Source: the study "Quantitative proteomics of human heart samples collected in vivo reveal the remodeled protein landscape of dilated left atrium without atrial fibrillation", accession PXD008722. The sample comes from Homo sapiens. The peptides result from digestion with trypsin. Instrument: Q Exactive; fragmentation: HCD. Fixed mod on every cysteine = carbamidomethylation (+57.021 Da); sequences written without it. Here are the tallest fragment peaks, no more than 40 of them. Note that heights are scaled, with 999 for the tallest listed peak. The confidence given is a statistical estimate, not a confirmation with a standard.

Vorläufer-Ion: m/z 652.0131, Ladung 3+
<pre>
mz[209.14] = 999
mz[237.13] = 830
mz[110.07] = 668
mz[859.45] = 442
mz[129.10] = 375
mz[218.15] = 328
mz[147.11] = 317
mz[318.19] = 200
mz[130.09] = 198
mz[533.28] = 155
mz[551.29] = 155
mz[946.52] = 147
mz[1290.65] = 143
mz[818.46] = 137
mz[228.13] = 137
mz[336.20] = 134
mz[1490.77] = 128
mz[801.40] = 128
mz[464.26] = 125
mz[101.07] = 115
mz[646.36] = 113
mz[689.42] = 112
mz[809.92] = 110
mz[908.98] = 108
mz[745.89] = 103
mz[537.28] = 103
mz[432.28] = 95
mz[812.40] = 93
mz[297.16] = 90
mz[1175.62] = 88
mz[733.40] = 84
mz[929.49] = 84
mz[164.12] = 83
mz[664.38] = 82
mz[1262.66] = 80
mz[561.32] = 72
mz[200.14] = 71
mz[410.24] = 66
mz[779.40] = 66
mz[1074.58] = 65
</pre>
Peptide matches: {"HVVQSIS[Formyl]TQQEKETIAK": "probable"}
Modified residues: formylation on S7; Formula: C83H140N24O30; Monoisotopic mass: 1953.0167 Da; Mass error: +0.4 ppm; Share of listed intensity explained: 93%; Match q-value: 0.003; Source protein: ATP synthase peripheral stalk subunit b, mitochondrial (ATP5PB, P24539); Location: 222-238; Taxon: Homo sapiens; Measured neutral mass: 1953.017 Da; Order not fixed by the main ion series: none
Assignments: {"101.07": "Imm-Q", "110.07": "Imm-H", "129.10": "y1-18", "130.09": "y1-17", "147.11": "y1", "200.14": "y2-18", "209.14": "a2", "218.15": "y2", "228.13": "VQ internal", "237.13": "b2", "318.19": "b3-18", "336.20": "b3", "432.28": "y4", "464.26": "b4", "533.28": "b5-18", "551.29": "b5", "561.32": "y5", "646.36": "b6-18", "664.38": "b6", "689.42": "y6", "745.89": "y13(2+)", "779.40": "b7", "801.40": "y14-17(2+)", "809.92": "y14(2+)", "812.40": "b14(2+)", "818.46": "y7", "859.45": "y15(2+)", "908.98": "y16(2+)", "929.49": "y8-17", "946.52": "y8", "1074.58": "y9", "1175.62": "y10", "1290.65": "y11", "1490.77": "y13"}